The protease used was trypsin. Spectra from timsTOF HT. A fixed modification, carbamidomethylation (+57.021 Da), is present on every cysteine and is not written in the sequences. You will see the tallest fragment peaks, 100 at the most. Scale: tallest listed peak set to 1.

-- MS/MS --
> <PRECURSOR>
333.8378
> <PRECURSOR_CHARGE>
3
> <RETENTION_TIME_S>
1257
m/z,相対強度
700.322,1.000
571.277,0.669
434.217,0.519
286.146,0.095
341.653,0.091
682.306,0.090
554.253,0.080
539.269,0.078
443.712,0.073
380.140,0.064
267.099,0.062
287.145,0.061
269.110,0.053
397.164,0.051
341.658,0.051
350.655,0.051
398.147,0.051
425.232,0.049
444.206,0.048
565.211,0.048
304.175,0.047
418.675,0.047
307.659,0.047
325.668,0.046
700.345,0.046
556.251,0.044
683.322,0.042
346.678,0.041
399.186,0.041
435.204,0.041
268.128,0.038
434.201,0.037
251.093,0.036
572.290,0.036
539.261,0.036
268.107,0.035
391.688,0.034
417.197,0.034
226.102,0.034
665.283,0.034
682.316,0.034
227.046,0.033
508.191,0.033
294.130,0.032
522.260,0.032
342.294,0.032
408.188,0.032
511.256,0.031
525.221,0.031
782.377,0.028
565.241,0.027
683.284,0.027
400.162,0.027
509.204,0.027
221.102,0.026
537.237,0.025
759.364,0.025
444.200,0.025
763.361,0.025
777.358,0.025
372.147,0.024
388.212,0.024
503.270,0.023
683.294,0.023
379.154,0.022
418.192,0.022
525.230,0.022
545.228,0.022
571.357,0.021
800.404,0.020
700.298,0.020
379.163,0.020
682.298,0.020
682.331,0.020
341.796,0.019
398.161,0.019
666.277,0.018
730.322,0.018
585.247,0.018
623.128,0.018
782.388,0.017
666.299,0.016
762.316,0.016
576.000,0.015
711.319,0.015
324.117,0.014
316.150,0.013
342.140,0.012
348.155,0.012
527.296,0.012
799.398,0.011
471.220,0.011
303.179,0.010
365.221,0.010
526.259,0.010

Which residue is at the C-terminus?
It is arginine (R).

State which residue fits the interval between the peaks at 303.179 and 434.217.
The separation is 131.038, consistent with methionine (M) at residue mass 131.040.

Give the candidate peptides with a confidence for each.
LSVEHMQR (near certain, 99%)

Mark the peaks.
303.179 → y2
434.217 → y3
571.277 → y4
286.146 → y4++
700.322 → y5
799.398 → y6
443.712 → y7++
417.197 → y3-NH3
554.253 → y4-NH3
682.306 → y5-H2O
683.294 → y5-NH3
341.658 → y5-H2O++
782.377 → y6-NH3
391.688 → y6-NH3++
435.204 → y7-NH3++
269.110 → internal HM
316.150 → internal SVE
380.140 → internal EHM-H2O
397.164 → internal HMQ
398.147 → internal EHM

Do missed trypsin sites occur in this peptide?
None.

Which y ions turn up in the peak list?
y2, y3, y4, y5, y6 and y7.

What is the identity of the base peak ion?
m/z 700.322: y5, the last 5 residues (EHMQR), charge 1+.